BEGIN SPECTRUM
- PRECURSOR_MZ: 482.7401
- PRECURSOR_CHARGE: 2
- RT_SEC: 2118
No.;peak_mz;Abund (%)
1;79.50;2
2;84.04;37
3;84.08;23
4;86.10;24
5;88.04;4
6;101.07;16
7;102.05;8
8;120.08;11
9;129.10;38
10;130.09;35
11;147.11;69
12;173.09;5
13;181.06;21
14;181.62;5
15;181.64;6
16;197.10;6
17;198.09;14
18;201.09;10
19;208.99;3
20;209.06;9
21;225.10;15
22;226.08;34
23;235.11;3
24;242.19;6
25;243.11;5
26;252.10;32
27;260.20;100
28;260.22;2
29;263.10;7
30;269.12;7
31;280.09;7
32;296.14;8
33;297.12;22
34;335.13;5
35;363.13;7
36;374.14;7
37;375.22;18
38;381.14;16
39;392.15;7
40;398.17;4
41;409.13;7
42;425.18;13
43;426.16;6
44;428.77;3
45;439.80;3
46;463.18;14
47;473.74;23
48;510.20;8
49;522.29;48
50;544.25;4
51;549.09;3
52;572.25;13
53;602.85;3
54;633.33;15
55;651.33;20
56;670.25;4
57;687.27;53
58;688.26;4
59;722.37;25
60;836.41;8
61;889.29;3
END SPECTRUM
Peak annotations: 260.20: y2, 147.11: y1, 687.27: b6-H2O, 522.29: y4, 129.10: y1-H2O, 84.04: E-H2O immonium, 130.09: y1-NH3, 226.08: b2-NH3, 722.37: y6, 86.10: L/I immonium, 84.08: K-NH3 immonium, 473.74: precursor-H2O^2, 297.12: b3-NH3, 651.33: y5, 375.22: y3, 101.07: a1, 225.10: b2-H2O, 633.33: y5-H2O, 463.18: internal-AEFD, 572.25: b5-H2O, 425.18: b4-H2O, 120.08: F immonium, 201.09: internal-AE, 102.05: E immonium, 296.14: b3-H2O, 836.41: y7, 392.15: internal-EFD, 263.10: internal-FD, 374.14: internal-EFD-H2O, 242.19: y2-H2O, 426.16: b4-NH3, 173.09: internal-AE-CO, 243.11: b2, 88.04: D immonium, 688.26: b6-NH3, 235.11: internal-FD-CO
Top candidate: QNAEFDIK
Match confidence: secure, 99%
Molecular formula: C42H65N11O15; Theoretical neutral mass: 963.4662 Da; Matched intensity: 80%; Bonds covered: 7 of 7; Order not shown by the fragments: none

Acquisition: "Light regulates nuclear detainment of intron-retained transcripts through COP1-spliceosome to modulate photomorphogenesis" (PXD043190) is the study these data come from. In terms of species, the sample is from Arabidopsis thaliana. Sample details: genotype: DCS2 overexpression (YFP tag); treatment: immunoprecipitation bait DCS2 (YFP tag). Digestion: trypsin. MS instrument: Orbitrap Fusion | fragmentation: HCD.